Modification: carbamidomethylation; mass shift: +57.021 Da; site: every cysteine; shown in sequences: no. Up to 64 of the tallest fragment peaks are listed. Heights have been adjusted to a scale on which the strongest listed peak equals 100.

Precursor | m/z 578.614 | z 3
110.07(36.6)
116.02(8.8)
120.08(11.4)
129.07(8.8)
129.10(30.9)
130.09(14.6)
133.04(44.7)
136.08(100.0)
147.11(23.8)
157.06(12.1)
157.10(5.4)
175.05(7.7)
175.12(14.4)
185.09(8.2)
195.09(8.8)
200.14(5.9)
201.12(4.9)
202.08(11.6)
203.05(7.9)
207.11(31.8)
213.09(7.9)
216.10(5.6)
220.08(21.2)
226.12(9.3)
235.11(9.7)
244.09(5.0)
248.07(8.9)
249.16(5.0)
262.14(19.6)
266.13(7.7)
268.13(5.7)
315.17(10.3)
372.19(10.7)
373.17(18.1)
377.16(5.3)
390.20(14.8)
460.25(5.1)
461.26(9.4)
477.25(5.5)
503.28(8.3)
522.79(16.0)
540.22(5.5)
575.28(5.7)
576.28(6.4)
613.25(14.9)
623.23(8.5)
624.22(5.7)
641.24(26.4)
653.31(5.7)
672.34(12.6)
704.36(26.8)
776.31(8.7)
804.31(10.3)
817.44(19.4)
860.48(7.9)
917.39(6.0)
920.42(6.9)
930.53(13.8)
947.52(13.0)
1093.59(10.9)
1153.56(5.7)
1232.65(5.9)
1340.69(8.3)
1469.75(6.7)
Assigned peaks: y1 at 147.11; y2 at 262.14; y3 at 390.20; y4 at 503.28; y6 at 704.36; y7 at 817.44; y8 at 930.53; y9 at 1093.59; b2 at 248.07; b6 at 641.24; b7 at 804.31; b8 at 917.39; y1-H2O at 129.10; y1-NH3 at 130.09; y3-H2O at 372.19; y3-NH3 at 373.17; y12-H2O at 1340.69; y13-NH3 at 1469.75; b6-H2O at 623.23; b6-NH3 at 624.22; a1 at 133.04; a2 at 220.08; a6 at 613.25; a7 at 776.31; int AG at 129.07; int GH at 195.09; int LS at 201.12; int SN at 202.08; int SQ at 216.10; int QD at 244.09; int AGH at 266.13; int LSN at 315.17; imm H at 110.07; imm Y at 136.08
Peptide: CSQAGHYLLSNIQDK
Match confidence: 99%
Modifications: only the fixed ones
Molecular formula: C73H116N22O25S
Matched intensity: 68%
Bond coverage: 9 of 14
Neutral mass: 1732.820 Da
Stretches of unproven order: C1-S2, Q3-H6, S10-N11

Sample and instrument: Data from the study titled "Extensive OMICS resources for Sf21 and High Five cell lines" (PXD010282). The study covers Spodoptera frugiperda and Trichoplusia ni. Recorded for this sample: strain: Sf21; material: cells; extract: tryptic peptides, high pH reversed-phase prefractionated; method: MaxQuant Andromeda peak list, HCD FTMS. The protease used was trypsin. These are deconvoluted peaks, so an ion of higher charge, the precursor included, can appear at its 1+ m/z.